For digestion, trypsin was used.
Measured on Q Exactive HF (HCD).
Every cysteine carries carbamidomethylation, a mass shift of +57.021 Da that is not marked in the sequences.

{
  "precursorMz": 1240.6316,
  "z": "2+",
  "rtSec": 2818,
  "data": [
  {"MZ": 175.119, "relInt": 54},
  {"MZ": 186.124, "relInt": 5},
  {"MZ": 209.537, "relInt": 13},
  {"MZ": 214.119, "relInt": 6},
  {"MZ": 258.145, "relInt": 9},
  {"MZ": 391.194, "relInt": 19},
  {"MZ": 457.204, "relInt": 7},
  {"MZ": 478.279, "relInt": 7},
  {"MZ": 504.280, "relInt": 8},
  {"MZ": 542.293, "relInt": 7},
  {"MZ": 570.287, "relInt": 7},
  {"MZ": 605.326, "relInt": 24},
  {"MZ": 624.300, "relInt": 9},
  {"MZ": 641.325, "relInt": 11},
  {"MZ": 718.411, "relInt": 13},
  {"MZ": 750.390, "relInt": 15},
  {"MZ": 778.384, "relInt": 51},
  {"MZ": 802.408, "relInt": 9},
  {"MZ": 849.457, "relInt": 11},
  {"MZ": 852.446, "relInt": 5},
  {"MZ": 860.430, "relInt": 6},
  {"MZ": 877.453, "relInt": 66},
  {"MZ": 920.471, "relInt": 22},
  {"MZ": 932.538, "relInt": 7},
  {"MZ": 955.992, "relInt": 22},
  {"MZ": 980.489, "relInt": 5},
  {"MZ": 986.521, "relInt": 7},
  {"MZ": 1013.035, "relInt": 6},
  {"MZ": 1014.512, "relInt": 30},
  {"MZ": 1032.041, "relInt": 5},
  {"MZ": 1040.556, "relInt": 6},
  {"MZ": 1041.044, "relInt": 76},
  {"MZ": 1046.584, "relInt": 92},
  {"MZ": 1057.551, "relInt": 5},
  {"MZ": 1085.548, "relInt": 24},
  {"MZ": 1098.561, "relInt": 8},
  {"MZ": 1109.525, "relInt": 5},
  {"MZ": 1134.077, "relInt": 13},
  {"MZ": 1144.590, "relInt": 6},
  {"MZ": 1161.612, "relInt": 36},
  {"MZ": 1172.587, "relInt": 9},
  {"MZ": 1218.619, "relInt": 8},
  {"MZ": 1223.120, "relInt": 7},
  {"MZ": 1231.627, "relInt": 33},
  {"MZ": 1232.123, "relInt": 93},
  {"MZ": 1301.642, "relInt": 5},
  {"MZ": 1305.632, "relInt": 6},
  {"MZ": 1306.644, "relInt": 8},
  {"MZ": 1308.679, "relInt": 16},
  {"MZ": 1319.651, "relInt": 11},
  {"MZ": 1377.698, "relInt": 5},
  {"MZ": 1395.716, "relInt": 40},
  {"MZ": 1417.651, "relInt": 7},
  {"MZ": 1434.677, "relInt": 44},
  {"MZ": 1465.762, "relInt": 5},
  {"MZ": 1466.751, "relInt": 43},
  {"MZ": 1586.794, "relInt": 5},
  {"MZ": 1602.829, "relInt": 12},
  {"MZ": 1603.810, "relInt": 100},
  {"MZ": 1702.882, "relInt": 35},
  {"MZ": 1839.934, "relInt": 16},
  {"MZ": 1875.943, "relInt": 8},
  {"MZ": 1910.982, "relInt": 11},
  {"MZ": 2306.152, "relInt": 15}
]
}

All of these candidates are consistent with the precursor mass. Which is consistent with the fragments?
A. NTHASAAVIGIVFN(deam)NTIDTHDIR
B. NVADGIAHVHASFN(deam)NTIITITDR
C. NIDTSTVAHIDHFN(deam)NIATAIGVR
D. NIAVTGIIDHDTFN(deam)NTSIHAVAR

B = NVADGIAHVHASFN(deam)NTIITITDR. Count of matched b and y ions: 5 for A, 34 for B, 3 for C and 2 for D.

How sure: very strong
Assigned peaks:
175.119 → y1
391.194 → y3
504.280 → y4
605.326 → y5
718.411 → y6
932.538 → y8
1046.584 → y9
1161.612 → y10
1308.679 → y11
1395.716 → y12
1466.751 → y13
1603.810 → y14
802.408 → y14++
1702.882 → y15
1839.934 → y16
920.471 → y16++
1910.982 → y17
955.992 → y17++
1041.044 → y19++
1098.561 → y20++
1134.077 → y21++
214.119 → b2
457.204 → b5
570.287 → b6
641.325 → b7
778.384 → b8
877.453 → b9
1014.512 → b10
1085.548 → b11
1172.587 → b12
1319.651 → b13
1434.677 → b14
1875.943 → b18
2306.152 → b22
1144.590 → y10-NH3
1377.698 → y12-H2O
1586.794 → y14-NH3
1032.041 → y19-H2O++
624.300 → b7-NH3
860.430 → b9-NH3
1301.642 → b13-H2O
1417.651 → b14-NH3
980.489 → b19-NH3++
186.124 → a2
542.293 → a6
750.390 → a8
849.457 → a9
986.521 → a10
1057.551 → a11
1231.627 → prec-H2O++
1232.123 → prec-NH3++